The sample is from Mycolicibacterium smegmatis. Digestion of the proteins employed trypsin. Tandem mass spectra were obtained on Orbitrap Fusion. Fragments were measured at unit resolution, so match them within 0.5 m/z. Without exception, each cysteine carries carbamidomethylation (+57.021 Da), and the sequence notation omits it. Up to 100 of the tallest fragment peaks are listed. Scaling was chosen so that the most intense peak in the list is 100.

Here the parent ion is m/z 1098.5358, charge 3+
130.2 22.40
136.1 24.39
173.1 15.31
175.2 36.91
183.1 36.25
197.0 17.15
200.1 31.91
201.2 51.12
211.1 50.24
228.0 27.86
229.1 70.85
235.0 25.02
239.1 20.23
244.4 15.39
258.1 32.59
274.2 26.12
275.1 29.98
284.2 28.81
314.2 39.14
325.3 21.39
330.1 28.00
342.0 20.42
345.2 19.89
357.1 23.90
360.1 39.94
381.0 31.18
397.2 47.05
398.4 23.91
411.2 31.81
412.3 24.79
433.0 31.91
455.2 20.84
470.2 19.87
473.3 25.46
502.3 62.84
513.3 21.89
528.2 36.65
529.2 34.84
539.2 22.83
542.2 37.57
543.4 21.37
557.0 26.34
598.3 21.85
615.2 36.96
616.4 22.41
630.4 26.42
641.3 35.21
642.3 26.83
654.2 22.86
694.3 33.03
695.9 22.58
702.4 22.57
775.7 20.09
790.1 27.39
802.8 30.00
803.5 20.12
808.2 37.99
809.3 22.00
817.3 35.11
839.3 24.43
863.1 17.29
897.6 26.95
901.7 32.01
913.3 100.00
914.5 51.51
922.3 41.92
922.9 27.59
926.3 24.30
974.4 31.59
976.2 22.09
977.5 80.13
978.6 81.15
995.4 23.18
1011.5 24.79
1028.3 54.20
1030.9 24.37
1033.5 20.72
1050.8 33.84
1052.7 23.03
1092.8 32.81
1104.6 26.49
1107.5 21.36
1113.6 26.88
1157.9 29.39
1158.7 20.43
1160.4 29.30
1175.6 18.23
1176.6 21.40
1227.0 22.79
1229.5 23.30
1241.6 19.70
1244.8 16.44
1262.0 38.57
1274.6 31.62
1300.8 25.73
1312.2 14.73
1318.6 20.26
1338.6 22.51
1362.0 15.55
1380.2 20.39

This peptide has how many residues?
31 amino acid residues.

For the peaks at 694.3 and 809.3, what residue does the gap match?
The distance between the peaks is 115.0, which fits the residue mass of aspartate (D), 115.0.

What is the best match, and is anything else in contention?
EVMISVIAHAGDGNTHPLIVFDPADEAM[+15.9949]TAR
Confidence: 99%

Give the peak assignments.
175.2 y1, 694.3 y6, 809.3 y7, 977.5 y9, 1338.6 y12, 1262.0 y24(2+), 229.1 b2, 360.1 b3, 473.3 b4, 817.3 b16(2+), 922.3 b18(2+), 615.2 b18(3+), 978.6 b19(2+), 1028.3 b20(2+), 1300.8 b25(2+), 455.2 b4-H2O, 542.2 b5-H2O, 1033.5 b10-H2O, 201.2 a2, 330.1 y3-NH3 or b6(2+), 641.3 b6-H2O or b13(2+)

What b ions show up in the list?
b2, b3, b4, b16, b18, b19, b20 and b25.

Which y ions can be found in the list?
y1, y6, y7, y9, y12 and y24.

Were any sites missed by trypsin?
Zero missed sites.